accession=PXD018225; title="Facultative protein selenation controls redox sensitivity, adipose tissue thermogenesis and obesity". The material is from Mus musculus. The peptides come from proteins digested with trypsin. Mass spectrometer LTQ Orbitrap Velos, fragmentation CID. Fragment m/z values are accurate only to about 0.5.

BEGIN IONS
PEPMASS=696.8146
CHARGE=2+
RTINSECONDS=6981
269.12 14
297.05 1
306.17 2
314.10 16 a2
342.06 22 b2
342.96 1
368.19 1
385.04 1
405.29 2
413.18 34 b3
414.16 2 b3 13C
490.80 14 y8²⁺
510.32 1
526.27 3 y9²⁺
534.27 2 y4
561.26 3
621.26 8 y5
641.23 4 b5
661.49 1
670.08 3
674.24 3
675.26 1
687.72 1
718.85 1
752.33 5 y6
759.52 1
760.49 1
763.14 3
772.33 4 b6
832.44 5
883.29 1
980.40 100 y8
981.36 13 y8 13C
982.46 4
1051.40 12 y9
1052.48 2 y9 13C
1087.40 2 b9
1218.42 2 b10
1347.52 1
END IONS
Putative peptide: C(nem)LAPMMSEVMR
Estimated probability: 0.99
Calculated mass: 1391.6070 Da
Error: +5.5 ppm
Explained intensity: 82%
Protein match: Trifunctional enzyme subunit alpha, mitochondrial (Hadha, Q8BMS1)
Residues whose order the peaks leave open: C1-L2, P4-M5, E8-V9